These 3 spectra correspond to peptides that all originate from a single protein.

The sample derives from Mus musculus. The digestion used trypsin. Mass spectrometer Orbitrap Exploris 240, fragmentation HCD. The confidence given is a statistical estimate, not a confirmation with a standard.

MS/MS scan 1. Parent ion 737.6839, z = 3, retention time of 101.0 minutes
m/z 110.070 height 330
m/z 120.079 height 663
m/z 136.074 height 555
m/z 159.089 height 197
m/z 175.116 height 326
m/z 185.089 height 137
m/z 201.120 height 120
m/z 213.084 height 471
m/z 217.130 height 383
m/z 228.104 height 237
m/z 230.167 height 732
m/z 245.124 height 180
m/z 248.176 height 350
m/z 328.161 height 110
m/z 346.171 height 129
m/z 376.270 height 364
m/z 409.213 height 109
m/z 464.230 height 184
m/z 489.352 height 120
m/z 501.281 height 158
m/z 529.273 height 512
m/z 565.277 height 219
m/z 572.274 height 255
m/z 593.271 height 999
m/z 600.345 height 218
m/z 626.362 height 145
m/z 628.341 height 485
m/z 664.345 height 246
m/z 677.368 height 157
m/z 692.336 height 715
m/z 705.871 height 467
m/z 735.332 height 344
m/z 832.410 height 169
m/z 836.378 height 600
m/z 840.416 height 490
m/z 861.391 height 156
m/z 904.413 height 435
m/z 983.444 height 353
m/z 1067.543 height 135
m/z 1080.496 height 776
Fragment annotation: {"593.271": "b3", "1080.496": "y8", "230.167": "whole tag", "692.336": "b4", "120.079": "Imm-F", "836.378": "y6", "136.074": "Imm-Y", "529.273": "b3-CH4SO", "840.416": "b6-CH4SO", "628.341": "b4-CH4SO", "213.084": "int PD", "904.413": "b6", "217.130": "int PF-CO", "983.444": "y7", "735.332": "y5", "175.116": "y1", "572.274": "y4", "664.345": "a4", "565.277": "a3", "464.230": "b2", "245.124": "int PF", "185.089": "int PD-CO", "1067.543": "b8-CH4SO", "346.171": "int PFT", "328.161": "int PFT-H2O", "409.213": "y3"}
Candidate sequences: {"(tmt)-SM(ox)EVPDLNPFTYYSFR": "99%"}

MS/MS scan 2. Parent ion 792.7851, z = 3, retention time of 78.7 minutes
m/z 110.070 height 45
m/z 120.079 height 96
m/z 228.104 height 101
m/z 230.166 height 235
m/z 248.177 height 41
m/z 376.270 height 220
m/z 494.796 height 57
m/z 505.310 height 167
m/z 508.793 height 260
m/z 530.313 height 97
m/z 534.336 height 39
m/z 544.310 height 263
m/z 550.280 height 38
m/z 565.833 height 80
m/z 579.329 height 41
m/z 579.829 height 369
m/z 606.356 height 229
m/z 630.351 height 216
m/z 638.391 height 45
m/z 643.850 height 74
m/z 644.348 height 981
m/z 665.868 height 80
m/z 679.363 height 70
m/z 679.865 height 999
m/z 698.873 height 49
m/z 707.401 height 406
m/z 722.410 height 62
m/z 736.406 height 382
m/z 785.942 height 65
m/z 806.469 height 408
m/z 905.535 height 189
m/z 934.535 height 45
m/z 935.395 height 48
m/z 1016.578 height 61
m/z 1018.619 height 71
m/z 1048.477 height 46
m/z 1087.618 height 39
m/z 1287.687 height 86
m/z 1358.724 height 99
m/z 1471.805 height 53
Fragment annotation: {"679.865": "b9^2", "644.348": "b8^2", "806.469": "y5", "707.401": "y4", "736.406": "b10^2", "579.829": "b7^2", "544.310": "b6^2", "508.793": "b5^2", "230.166": "whole tag", "606.356": "y3", "376.270": "y1", "905.535": "y6", "505.310": "y2", "1358.724": "b9", "1287.687": "b8", "1018.619": "y7", "785.942": "b11^2", "1016.578": "b5", "1471.805": "b10", "1087.618": "b6"}
Candidate sequences: {"(tmt)-K(tmt)GWGEAAEALVVTTEK(tmt)": "99%"}

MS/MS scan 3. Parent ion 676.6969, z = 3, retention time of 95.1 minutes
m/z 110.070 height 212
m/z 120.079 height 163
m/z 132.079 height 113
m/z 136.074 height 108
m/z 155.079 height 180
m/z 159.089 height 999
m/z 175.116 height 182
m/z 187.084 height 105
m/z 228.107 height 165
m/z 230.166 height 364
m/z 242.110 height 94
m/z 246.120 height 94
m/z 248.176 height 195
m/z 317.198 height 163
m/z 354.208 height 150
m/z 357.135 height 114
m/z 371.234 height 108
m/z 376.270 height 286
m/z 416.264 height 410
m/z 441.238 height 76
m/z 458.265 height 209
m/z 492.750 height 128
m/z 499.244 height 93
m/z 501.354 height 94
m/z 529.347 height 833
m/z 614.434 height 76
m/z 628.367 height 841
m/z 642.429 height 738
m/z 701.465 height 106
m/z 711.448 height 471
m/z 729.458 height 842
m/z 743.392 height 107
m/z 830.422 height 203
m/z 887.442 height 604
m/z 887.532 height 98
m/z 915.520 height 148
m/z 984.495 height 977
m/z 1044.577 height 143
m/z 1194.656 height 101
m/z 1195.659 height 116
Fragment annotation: {"159.089": "Imm-W", "984.495": "y10", "729.458": "b5", "628.367": "y6", "529.347": "b3", "642.429": "b4", "887.442": "y9", "711.448": "b5-H2O", "416.264": "b2", "230.166": "whole tag", "458.265": "y4", "830.422": "y8", "175.116": "y1", "155.079": "int PG", "317.198": "b1", "354.208": "y3-NH3", "1044.577": "b7", "492.750": "y10^2", "357.135": "int PGSD", "371.234": "y3", "743.392": "y7", "701.465": "a5", "242.110": "int PGS", "501.354": "a3", "441.238": "y4-NH3", "614.434": "a4"}
Candidate sequences: {"(tmt)-SVLLSWEPGSDGLSPVR": "99%"}

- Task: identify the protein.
  Protein sidekick-2 (Sdk2, Q6V4S5).